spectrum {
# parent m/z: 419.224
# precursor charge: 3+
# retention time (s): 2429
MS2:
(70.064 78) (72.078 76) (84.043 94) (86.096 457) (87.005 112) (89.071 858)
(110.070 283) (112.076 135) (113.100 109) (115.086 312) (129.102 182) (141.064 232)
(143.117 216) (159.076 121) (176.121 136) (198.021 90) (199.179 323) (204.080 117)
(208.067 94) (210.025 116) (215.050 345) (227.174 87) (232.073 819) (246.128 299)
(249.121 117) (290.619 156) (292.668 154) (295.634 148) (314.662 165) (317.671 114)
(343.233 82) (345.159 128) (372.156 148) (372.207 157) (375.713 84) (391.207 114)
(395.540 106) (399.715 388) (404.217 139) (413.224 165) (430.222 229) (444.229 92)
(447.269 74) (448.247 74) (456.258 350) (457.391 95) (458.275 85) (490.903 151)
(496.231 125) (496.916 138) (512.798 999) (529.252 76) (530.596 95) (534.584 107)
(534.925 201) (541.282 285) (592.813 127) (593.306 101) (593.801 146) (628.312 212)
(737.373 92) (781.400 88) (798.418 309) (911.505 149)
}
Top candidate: AC(cam)LLGLSHTQR
Est. probability: 99%
Elemental formula: C52H90N18O16S
Monoisotopic mass: 1254.6503 Da
Share of listed intensity explained: 46%
Bond coverage: 6 of 10
From protein: Dimethyl sulfoxide reductase (dmsA, I3R6N6)
Protein positions: 98-108
Organism: Haloferax mediterranei
Measured neutral mass: 1254.650 Da
Residues the ladder does not order: G5-L6, H8-R11
Peaks accounted for: [(541.28, "y4"), (628.31, "y5 +S"), (314.66, "y5²⁺"), (798.42, "y7 +GL"), (399.72, "y7²⁺"), (911.51, "y8 +L"), (456.26, "y8²⁺"), (512.80, "y9²⁺ +L"), (592.81, "y10²⁺ +C(cam)"), (232.07, "b2 +AC(cam)"), (345.16, "b3 +L"), (781.40, "y7-NH3"), (391.21, "y7-NH3²⁺"), (204.08, "a2"), (413.22, "precursor-H2O³⁺"), (199.18, "int. LL-CO"), (227.17, "int. LL"), (444.23, "int. C(cam)LLG"), (84.04, "imm(Q-NH3)"), (86.10, "imm(L/I)"), (110.07, "imm(H)")]

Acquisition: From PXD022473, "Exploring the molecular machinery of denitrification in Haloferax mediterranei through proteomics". Source species: Haloferax mediterranei ATCC 33500. The sample: strain: R-4 (ATCC 33500); material: membrane fraction (detergent micelles); genotype: wild type; treatment: anaerobic with 50 mM nitrate (denitrifying); time: 6 days anaerobic incubation; medium: 20% salt water with 0.5% yeast extract; extract: Triton X-100 solubilised membrane proteins; method: reversed-phase peptide LC, positive ESI QTOF, Auto MS/MS. The proteins underwent trypsin digestion. For these spectra the fragmentation method was CID.